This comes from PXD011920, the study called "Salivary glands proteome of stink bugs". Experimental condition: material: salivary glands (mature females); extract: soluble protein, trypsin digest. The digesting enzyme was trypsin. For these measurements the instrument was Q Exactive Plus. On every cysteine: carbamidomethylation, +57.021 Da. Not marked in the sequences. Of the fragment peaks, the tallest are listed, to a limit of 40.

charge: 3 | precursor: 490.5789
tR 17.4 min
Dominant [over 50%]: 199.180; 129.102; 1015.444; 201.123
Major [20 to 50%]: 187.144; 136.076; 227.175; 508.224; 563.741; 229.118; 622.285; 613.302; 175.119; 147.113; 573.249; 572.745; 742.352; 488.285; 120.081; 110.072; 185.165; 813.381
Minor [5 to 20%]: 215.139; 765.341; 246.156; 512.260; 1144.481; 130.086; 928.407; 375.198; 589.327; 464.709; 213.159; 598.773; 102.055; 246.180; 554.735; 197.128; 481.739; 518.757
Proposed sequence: ILVESDAETHEAR
Confidence: very strong
Close rivals: none
Formula: C61H100N18O24 | Error: -0.6 ppm | Cleavages seen: 11 of 12 | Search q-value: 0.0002 | Observed mass: 1468.715 Da | Order not fixed by the main ion series: none
Marked peaks: y1 at 175.12, y2 at 246.16, y3 at 375.20, y4 at 512.26, y5 at 613.30, y6 at 742.35, y7 at 813.38, y8 at 928.41, y8^2 at 464.71, y9 at 1015.44, y9^2 at 508.22, y10 at 1144.48, y10^2 at 572.75, y11^2 at 622.29, b2 at 227.18, y10-H2O^2 at 563.74, a2 at 199.18, LV-CO internal at 185.17, VE-CO internal at 201.12, LV internal at 213.16, VE internal at 229.12, E immonium at 102.06, H immonium at 110.07, y10^2 13C at 573.25